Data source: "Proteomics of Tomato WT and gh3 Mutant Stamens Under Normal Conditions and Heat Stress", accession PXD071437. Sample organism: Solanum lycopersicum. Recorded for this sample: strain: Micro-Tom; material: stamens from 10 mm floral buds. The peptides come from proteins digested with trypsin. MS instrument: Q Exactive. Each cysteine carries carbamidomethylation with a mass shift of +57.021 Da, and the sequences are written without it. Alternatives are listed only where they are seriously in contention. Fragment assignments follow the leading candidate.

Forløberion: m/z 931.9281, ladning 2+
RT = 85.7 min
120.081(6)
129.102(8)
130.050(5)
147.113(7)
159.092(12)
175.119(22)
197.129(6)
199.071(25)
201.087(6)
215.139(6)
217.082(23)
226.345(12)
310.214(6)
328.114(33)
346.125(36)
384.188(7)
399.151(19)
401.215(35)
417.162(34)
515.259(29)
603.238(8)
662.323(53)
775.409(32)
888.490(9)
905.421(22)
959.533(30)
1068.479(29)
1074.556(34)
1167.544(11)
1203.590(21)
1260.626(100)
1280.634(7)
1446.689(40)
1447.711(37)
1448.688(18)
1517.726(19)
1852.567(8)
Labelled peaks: [(175.119, "y1 +R"), (401.215, "y3 +PE"), (515.259, "y4 +N"), (662.323, "y5 +F"), (775.409, "y6 +I"), (888.490, "y7 +L"), (959.533, "y8 +A"), (1074.556, "y9 +D"), (1203.590, "y10 +E"), (1260.626, "y11 +G"), (1446.689, "y12 +W"), (1517.726, "y13 +A"), (217.082, "b2 +DT"), (346.125, "b3 +E"), (417.162, "b4 +A"), (603.238, "b5 +W"), (384.188, "y3-NH3"), (199.071, "b2-H2O"), (328.114, "b3-H2O"), (399.151, "b4-H2O"), (201.087, "EA internal"), (120.081, "imm. F"), (159.092, "imm. W")]
Best candidate: DTEAWGEDALIFNPER
Chance of being right: 0.99
Runners-up: none close
Elemental formula: C82H119N21O29
Theoretical neutral mass: 1861.8483 Da
Precursor mass error: -3.5 ppm
Share of listed intensity explained: 78%
Cleavages seen: 13 of 15
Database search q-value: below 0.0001
Protein: GLYCOALKALOID METABOLISM 6 (GAME6, A0A3Q7H9W3)
Protein positions: 423-438
Observed mass: 1861.842 Da
Residues the ladder does not order: D1-T2, P14-E15